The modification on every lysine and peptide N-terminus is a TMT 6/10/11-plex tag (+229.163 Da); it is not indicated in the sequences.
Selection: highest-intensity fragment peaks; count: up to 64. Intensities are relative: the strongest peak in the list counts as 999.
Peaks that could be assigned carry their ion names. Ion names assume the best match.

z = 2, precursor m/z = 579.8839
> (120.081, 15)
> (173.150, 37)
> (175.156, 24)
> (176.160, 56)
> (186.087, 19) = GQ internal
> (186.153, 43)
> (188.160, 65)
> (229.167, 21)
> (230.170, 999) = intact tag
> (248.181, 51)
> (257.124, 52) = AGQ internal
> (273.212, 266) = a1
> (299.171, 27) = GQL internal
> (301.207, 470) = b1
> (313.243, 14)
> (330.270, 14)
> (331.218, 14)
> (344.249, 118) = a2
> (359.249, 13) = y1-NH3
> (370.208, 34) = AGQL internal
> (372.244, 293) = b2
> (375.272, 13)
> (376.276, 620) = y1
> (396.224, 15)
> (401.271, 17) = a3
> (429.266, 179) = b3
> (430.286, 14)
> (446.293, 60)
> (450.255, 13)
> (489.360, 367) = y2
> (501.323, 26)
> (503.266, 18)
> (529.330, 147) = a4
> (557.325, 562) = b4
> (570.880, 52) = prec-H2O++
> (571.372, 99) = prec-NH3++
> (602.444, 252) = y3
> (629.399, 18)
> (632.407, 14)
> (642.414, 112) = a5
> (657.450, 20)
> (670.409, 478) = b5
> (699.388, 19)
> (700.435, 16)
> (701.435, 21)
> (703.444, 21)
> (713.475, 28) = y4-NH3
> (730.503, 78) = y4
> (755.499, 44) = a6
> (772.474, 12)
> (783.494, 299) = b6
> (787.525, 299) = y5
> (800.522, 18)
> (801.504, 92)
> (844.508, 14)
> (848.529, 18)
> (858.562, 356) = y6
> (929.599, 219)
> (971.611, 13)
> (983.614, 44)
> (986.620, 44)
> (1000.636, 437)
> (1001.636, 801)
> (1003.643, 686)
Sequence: AAGQLLK
Match confidence: 99%
Modified residues: only the fixed ones; Elemental formula: C47[13C]8H97N11[15N]2O13; Precursor error: -0.5 ppm; Explained intensity: 67%; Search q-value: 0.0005; Measured neutral mass: 1157.753 Da

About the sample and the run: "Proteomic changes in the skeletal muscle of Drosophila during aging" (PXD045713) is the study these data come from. Biological source: Drosophila melanogaster. The sample: run type: fraction series; strain: w1118; material: thorax (skeletal muscle), male; mixed conditions: age 1 week and 8 weeks; fraction: 2. Peptides were generated by digestion with trypsin. The fragmentation method was HCD, and the measurements were made on Orbitrap Fusion.